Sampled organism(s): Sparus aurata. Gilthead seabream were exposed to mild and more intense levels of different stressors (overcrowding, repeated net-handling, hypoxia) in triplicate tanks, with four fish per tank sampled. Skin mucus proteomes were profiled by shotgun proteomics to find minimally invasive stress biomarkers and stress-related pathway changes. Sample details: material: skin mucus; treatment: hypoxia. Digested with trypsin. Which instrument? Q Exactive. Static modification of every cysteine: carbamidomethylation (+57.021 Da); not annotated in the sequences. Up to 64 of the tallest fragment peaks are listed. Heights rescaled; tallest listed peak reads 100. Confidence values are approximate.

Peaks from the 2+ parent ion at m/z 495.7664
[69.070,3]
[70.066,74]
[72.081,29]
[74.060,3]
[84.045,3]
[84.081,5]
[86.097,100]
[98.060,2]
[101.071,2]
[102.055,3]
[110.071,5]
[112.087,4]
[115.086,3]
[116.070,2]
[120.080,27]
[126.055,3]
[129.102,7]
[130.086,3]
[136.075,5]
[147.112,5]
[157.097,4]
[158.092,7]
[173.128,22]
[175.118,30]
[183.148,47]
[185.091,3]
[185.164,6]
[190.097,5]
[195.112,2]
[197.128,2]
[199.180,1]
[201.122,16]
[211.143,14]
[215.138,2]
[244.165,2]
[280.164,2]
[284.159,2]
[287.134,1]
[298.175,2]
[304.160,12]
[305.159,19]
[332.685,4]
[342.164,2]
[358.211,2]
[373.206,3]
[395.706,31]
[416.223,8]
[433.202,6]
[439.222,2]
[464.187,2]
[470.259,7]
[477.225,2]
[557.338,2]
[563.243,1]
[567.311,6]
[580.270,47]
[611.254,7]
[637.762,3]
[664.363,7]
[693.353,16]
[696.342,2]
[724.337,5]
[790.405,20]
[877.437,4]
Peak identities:
70.066,immonium P
84.045,immonium E-H2O
86.097,immonium L/I
102.055,immonium E
112.087,immonium R-NH3
120.080,immonium F
157.097,internal SP-CO
158.092,y1-NH3
173.128,a2
175.118,y1
183.148,internal PI-CO
185.091,internal SP
201.122,b2
211.143,internal PI
280.164,b3-H2O
287.134,y2-NH3
298.175,b3
304.160,y2
358.211,internal PIF
395.706,y6²⁺
433.202,y3
439.222,y7²⁺
563.243,y4-NH3
580.270,y4
693.353,y5
790.405,y6
877.437,y7
Top hit: ISPIFEER
Match confidence: near certain
Chemical formula: C45H71N11O14
Theoretical neutral mass: 989.5182 Da
Bonds covered: 7 of 7
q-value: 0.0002
Protein match: Alpha-L-fucosidase (FUCA2, A0A671WFC5)
Position in protein: 337-344
Organism: Sparus aurata
Residues whose order the peaks leave open: none